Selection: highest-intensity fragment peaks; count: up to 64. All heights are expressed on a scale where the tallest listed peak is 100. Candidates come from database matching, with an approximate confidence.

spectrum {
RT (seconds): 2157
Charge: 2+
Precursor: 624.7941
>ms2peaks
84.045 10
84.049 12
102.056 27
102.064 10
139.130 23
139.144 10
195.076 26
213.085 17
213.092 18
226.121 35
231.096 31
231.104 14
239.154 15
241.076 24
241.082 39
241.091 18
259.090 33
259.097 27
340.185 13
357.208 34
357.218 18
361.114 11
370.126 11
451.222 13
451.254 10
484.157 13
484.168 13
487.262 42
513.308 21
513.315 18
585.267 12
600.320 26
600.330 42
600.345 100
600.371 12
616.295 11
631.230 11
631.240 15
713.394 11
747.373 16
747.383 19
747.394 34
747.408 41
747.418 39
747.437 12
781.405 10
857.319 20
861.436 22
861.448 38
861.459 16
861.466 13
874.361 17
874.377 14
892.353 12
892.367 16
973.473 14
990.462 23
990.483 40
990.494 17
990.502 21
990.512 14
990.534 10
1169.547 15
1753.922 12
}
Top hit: EEENFSRPQI - 0.99
Elemental formula: C53H81N15O20; Precursor mass error: -3.7 ppm; Bond coverage: 6 of 9; Protein: DnaJ homolog subfamily C member 21 (DNAJC21, Q5F1R6); Position in protein: 352-361; Organism: Homo sapiens; Measured neutral mass: 1247.574 Da
Peaks accounted for: imm. E-H2O (84.045), a1 (102.056), a2 (231.096), b2-H2O (241.082), b2 (259.090), y3-NH3 (340.185), y3 (357.218), b3-H2O (370.126), b4-H2O (484.168), y4 (513.315), y5 (600.345), precursor-NH3^2 (616.295), b5-H2O (631.240), y6 (747.418), y7 (861.459), b7-H2O (874.361), b7 (892.367), y8-NH3 (973.473), y8 (990.502)

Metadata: The sample was obtained from Homo sapiens. Note that the peptides were measured with no protease digestion. Instrument: TripleTOF 5600.